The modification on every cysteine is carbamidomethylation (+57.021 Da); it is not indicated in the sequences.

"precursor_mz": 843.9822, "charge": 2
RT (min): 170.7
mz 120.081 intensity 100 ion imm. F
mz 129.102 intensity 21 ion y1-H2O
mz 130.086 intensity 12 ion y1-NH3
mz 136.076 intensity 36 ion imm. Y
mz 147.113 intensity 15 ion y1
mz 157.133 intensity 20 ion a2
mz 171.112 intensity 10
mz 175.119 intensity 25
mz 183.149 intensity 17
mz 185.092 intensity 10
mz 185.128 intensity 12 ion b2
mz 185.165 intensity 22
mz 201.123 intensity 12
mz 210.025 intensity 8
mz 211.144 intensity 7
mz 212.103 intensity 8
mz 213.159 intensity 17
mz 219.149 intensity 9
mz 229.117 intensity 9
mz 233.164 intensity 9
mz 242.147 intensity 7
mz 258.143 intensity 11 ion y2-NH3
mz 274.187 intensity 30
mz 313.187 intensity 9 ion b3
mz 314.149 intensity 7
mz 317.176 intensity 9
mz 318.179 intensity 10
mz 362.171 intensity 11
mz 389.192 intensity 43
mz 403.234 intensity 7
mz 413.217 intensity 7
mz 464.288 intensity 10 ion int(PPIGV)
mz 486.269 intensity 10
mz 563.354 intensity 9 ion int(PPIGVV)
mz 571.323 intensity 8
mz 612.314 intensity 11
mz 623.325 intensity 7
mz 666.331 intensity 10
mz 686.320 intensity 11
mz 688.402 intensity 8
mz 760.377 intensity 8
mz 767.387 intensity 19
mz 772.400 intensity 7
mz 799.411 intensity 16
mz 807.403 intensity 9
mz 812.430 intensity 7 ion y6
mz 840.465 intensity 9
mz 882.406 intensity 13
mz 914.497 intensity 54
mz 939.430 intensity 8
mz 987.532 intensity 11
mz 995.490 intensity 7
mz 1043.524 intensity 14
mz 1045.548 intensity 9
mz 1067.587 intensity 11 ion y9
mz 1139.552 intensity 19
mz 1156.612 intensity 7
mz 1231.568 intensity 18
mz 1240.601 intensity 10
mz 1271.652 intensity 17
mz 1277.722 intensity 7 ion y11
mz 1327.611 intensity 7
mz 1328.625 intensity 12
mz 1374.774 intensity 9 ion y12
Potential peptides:
* AIQPPIGVVYNFLQK [0.90]
Theoretical neutral mass: 1685.9505 Da | Error: -0.4 ppm | Cleavages seen: 6 of 14 | From protein: Small nuclear ribonucleoprotein E (A0A3Q0KUZ7) | Organism: Schistosoma mansoni | Order not shown by the fragments: A1-I2, P5-I6, G7-V9, Y10-Q14

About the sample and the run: Sample: Schistosoma mansoni. Conditions of this sample: material: male head; time: adult, 45 days after mouse infection; sex: male. For digestion, trypsin was used.